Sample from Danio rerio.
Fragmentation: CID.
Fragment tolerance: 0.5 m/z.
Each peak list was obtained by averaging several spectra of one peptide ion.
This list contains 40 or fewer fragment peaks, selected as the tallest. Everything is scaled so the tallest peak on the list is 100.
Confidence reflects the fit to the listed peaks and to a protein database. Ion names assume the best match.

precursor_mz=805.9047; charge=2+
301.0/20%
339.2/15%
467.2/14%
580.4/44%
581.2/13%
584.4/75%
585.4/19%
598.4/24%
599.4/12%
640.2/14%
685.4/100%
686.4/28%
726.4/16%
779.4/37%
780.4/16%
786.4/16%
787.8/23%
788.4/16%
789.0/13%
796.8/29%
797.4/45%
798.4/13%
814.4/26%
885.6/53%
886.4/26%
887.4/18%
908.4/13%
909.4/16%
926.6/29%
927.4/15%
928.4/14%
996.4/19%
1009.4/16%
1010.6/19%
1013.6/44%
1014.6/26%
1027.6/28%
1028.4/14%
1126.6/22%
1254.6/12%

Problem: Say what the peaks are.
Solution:
584.4	y6
685.4	y7 +T
814.4	y8 +E
885.6	y9 +A
1013.6	y10 +Q
1126.6	y11 +L
1254.6	y12 +Q
598.4	b5
726.4	b6 +Q
926.6	b8 +AE
1027.6	b9 +T
339.2	b3-H2O
467.2	b4-H2O
580.4	b5-H2O
779.4	b7-H2O
909.4	b8-NH3
1010.6	b9-NH3
796.8	parent-H2O++
585.4	y6 isotope
599.4	b5 isotope
686.4	y7 isotope
886.4	y9 isotope
927.4	b8 isotope
1014.6	y10 isotope
1028.4	b9 isotope

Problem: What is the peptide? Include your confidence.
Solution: EVQQLQAETPADGPK
Conf.: very strong, 99%
Also possible: none

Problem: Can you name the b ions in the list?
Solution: b5, b6, b8 and b9.

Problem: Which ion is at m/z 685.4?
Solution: m/z 685.4 = y7; the last 7 residues (TPADGPK), charge 1+.

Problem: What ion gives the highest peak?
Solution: Peak m/z 685.4 -> y7: the last 7 residues (TPADGPK), charge 1+.

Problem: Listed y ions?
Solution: y6, y7, y8, y9, y10, y11 and y12.